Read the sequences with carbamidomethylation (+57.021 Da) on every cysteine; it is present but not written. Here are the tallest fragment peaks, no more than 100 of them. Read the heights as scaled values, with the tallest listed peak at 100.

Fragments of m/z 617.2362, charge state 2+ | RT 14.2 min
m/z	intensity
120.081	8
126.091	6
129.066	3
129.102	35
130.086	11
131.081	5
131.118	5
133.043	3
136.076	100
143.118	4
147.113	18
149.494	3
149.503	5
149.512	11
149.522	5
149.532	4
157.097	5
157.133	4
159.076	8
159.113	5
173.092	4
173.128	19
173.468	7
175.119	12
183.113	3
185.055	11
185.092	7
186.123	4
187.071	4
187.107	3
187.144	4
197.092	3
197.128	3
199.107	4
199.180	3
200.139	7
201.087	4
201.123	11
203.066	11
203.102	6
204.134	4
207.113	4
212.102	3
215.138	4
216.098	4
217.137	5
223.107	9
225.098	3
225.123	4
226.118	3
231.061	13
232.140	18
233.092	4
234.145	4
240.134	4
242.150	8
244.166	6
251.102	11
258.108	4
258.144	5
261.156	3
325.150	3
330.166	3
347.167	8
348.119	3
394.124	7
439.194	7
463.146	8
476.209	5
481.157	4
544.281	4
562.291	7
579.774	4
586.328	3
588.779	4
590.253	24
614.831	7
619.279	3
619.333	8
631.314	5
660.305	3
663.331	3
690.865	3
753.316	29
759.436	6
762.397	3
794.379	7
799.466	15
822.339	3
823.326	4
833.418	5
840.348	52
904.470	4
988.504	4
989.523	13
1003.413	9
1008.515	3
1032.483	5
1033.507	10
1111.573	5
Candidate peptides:
1. DDYSYNEDGR [99%]
Modifications: none | Formula: C50H68N14O23 | Theoretical neutral mass: 1232.4582 Da | Explained intensity: 38% | Bonds covered: 8 of 9 | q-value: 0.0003 | Residues the ladder does not order: none
Fragment annotation:
Imm-Y 136.076
y1 175.119
a2 203.066
b2 231.061
y2 232.140
y3 347.167
b3 394.124
b4-H2O 463.146
y4 476.209
b4 481.157
y5 590.253
y6 753.316
y7-H2O 822.339
y7-NH3 823.326
y7 840.348
y8 1003.413

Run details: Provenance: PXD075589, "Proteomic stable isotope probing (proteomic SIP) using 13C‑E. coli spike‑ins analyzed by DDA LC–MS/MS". The sample: organism: mouse gut microbiome with Escherichia coli spike-in; material: feces peptides spiked with E. coli peptides; treatment: 13C-labeled E. coli peptide spike-in; dose: 2 atom% 13C. The digest was prepared with trypsin. Recorded with HCD fragmentation (instrument: Orbitrap Fusion).